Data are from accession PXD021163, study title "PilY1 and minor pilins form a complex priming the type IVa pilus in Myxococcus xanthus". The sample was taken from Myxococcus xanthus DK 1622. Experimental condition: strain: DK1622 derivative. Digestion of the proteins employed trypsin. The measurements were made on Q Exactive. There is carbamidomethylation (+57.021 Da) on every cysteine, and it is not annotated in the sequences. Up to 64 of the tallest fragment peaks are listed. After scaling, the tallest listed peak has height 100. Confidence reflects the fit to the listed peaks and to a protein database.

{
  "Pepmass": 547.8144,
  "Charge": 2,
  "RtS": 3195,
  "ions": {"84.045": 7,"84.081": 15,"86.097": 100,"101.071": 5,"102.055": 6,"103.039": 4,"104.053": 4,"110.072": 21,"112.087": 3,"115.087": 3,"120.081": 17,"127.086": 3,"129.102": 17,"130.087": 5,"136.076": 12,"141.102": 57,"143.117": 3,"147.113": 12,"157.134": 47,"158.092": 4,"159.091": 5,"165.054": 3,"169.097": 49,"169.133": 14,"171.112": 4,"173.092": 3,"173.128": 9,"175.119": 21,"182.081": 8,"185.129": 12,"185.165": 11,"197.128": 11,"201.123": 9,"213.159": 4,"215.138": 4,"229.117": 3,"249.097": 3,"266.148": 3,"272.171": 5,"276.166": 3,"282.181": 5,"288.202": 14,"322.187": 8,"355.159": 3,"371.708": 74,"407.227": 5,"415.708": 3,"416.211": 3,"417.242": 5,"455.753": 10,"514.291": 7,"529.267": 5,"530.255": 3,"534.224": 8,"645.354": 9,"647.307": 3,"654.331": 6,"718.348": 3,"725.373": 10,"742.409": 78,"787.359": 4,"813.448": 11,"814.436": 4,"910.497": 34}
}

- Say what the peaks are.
  84.045 = immonium E-H2O; 86.097 = immonium L/I; 102.055 = immonium E; 112.087 = immonium R-NH3; 141.102 = int(PA-CO); 157.134 = a2; 158.092 = y1-NH3; 169.097 = int(PA); 169.133 = int(PV-CO); 175.119 = y1; 185.129 = b2; 197.128 = int(PV); 201.123 = int(VE-CO); 229.117 = int(VE); 266.148 = int(PAP); 282.181 = b3; 288.202 = y2; 371.708 = y6^2; 407.227 = y7^2; 417.242 = y3; 455.753 = y8^2; 645.354 = y5; 742.409 = y6; 813.448 = y7; 910.497 = y8

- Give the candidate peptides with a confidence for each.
  ALPAPVEELR, probability 0.99